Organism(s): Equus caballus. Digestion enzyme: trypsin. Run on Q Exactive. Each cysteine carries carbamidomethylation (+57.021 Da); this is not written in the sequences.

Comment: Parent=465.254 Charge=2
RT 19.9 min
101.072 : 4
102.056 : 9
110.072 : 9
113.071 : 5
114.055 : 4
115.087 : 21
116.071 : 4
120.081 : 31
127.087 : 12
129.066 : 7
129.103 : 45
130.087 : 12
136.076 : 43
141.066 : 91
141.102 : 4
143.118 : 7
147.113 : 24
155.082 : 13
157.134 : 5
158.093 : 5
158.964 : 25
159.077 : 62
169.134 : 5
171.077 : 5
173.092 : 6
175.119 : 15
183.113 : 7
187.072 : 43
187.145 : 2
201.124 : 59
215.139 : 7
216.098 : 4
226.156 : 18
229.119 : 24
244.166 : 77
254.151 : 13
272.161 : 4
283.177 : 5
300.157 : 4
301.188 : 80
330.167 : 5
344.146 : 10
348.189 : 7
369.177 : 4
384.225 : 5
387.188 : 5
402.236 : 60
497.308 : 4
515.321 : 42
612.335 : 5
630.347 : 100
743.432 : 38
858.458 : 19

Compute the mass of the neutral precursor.
928.493 Da, where the mass equals 2 times (m/z − 1.00728).

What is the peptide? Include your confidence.
ADIDITGPK (high)

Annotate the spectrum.
y6: 630.347
y3: 301.188
y2: 244.166
a2: 159.077
y4: 402.236
int DI-28: 201.124
y1-18: 129.103
b2: 187.072
y5: 515.321
y7: 743.432
int DI: 229.119
y1: 147.113
y8: 858.458
y2-18: 226.156
int GP: 155.082
int GP-28: 127.087
y1-17: 130.087
int DID: 344.146
int IT: 215.139
y6-18: 612.335
y3-18: 283.177
y4-18: 384.225
int DITG: 387.188
int DIT: 330.167
a3: 272.161
y5-18: 497.308
b3: 300.157
int IT-28: 187.145

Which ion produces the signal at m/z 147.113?
The peak at m/z 147.113 is y1: the last residue (K), charge 1+.

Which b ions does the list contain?
b2 and b3.

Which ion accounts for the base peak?
That peak, m/z 630.347, is y6: the last 6 residues (DITGPK), charge 1+.